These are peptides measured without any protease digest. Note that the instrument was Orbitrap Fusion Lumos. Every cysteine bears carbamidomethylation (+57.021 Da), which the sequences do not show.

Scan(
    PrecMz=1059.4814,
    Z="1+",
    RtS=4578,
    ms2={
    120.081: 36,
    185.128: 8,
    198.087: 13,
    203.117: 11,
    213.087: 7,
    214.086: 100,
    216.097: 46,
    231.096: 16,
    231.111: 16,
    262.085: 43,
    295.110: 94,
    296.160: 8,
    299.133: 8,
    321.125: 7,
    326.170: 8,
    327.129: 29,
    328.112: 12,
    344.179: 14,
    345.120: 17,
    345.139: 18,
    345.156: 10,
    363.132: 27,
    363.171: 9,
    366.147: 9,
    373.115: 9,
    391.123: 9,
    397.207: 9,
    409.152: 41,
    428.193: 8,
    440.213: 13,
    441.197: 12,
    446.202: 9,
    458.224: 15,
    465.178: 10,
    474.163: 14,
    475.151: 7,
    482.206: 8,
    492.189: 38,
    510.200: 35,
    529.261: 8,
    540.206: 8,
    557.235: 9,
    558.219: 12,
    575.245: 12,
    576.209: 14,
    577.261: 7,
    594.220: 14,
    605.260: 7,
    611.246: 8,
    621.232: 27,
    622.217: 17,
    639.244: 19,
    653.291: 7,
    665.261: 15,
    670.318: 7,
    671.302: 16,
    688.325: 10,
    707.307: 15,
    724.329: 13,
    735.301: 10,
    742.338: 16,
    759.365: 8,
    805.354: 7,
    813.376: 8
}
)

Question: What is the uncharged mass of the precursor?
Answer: 1058.474 Da, calculated as (m/z − 1.00728) × 1.

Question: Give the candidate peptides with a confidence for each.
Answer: FM[Oxidation]NTELAAF
Confidence: very strong
Alternative assignments: none close

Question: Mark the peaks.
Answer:
295.110 b2
409.152 b3
510.200 b4
639.244 b5
231.111 b2-CH4SO
345.156 b3-CH4SO
446.202 b4-CH4SO
492.189 b4-H2O
575.245 b5-CH4SO
621.232 b5-H2O
622.217 b5-NH3
688.325 b6-CH4SO
735.301 b6-NH3
759.365 b7-CH4SO
805.354 b7-H2O
482.206 a4
611.246 a5
326.170 int. TEL-H2O
327.129 int. NTE-H2O
344.179 int. TEL
345.120 int. M[Oxidation]NT-H2O
345.139 int. NTE
363.132 int. M[Oxidation]NT
458.224 int. NTEL
120.081 immonium F

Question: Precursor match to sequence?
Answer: Referenced to the computed m/z of 1059.4816, the error is -0.2 ppm.

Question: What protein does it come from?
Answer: Protein S100-A11 (S100A11, P31949, Homo sapiens), residues 42 to 50.

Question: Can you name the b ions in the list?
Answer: b2, b3, b4 and b5.

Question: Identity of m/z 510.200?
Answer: mz=510.200; ion=b4; description=the first 4 residues (FMNT), charge 1+